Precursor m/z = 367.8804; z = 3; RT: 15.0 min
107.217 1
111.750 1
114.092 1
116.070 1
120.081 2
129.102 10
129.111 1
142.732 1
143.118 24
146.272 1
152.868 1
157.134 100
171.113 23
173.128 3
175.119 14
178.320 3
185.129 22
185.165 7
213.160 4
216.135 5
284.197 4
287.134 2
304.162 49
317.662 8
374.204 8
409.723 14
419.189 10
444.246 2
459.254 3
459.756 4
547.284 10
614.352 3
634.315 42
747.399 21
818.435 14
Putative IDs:
1) AIVALSKDER - secure, 99%
Share of listed intensity explained: 92% | Measured neutral mass: 1100.619 Da | Residues the ladder does not order: A1-I2
Marked peaks:
ion	m/z
y1	175.119
y2	304.162
y3	419.189
y4	547.284
y5	634.315
y5++	317.662
y6	747.399
y6++	374.204
y7	818.435
y7++	409.723
y8++	459.254
b2	185.129
b3	284.197
y2-NH3	287.134
a2	157.134
internal VA-CO	143.118
internal VA	171.113
internal IV-CO	185.165
internal IV	213.160
internal SK	216.135
internal LSKD	444.246

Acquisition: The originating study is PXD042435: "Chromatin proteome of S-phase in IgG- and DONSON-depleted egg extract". Origin (species): Xenopus laevis. Experimental condition: material: egg extract replicating chromatin; fraction: band 06. Digestion was done with trypsin. The measurements were made on Orbitrap Fusion Lumos.